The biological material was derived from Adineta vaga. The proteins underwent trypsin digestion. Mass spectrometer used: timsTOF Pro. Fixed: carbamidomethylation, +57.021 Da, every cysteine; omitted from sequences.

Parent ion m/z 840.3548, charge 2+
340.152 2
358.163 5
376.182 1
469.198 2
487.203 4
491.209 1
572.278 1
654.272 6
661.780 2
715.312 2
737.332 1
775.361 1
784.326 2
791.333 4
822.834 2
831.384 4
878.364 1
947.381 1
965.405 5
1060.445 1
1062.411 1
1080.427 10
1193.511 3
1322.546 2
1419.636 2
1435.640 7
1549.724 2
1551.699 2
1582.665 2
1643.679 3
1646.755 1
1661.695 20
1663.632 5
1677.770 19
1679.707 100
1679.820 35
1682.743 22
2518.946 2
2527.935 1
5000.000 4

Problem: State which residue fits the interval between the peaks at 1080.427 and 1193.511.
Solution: The gap amounts to 113.084; the matching residue is leucine or isoleucine (L/I) at residue mass 113.084.

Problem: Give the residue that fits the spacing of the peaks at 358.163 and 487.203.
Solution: The spacing of 129.040 matches glutamate (E), whose residue mass is 129.043.

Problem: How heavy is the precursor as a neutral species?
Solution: The neutral mass is 1678.695 Da, from (m/z − 1.00728) × 2.

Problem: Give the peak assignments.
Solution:
b3-H2O	340.152
b3	358.163
y3	376.182
b4-H2O	469.198
b4	487.203
y4	491.209
y5	654.272
y11²⁺	661.780
b6	715.312
b7-H2O	784.326
y6	791.333
y7	878.364
y8-H2O	947.381
y8	965.405
y9-H2O	1062.411
y9	1080.427
y10	1193.511
y11	1322.546
y12	1435.640
parent	1679.707

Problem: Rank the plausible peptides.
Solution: EDLELDSSHYDNDK
Confidence: very strong, 99%
Alternatives: none

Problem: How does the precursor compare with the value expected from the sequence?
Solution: The computed m/z is 840.3552; the error is therefore -0.5 ppm.

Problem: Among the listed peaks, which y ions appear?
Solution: y3, y4, y5, y6, y7, y8, y9, y10, y11 and y12.

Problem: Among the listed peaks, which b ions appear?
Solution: b3, b4 and b6.